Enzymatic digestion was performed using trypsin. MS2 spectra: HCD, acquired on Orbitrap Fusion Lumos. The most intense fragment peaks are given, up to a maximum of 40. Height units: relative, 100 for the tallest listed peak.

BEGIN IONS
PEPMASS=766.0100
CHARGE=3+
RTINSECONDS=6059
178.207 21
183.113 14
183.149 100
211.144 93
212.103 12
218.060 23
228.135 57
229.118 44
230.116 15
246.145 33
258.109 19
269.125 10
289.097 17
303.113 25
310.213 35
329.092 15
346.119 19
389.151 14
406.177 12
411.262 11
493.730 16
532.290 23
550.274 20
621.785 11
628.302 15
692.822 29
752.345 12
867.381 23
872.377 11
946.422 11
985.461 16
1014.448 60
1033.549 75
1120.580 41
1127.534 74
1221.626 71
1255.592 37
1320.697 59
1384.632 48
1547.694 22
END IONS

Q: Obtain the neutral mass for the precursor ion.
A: Computed: 2295.008 Da. Method: (m/z − 1.00728) × 3.

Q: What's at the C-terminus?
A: Valine [V].

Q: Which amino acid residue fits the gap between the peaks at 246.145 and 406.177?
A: Gap 160.032: cysteine (C) with carbamidomethylation, residue mass 160.031.

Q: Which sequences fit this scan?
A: AAC(+57.02)AQLHDFLQEYGTQGC(+57.02)QV, 99%

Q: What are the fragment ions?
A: 228.135 -> y2-H2O | 229.118 -> y2-NH3 | 246.145 -> y2 | 303.113 -> b3 | 346.119 -> QGC(+57.02) internal | 389.151 -> y3-NH3 | 406.177 -> y3 | 628.302 -> b11 2+ | 692.822 -> b12 2+ | 752.345 -> b7 | 867.381 -> b8 | 1014.448 -> b9 | 1127.534 -> b10 | 1255.592 -> b11 | 1384.632 -> b12 | 1547.694 -> b13

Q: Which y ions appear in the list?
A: y2 and y3.

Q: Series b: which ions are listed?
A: b3, b7, b8, b9, b10, b11, b12 and b13.

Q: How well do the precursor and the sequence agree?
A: We calculate m/z 766.0089, so the error is +1.4 ppm.

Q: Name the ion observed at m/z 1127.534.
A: The peak at m/z 1127.534 is the ion b10, which here means the first 10 residues (AACAQLHDFL), charge 1+.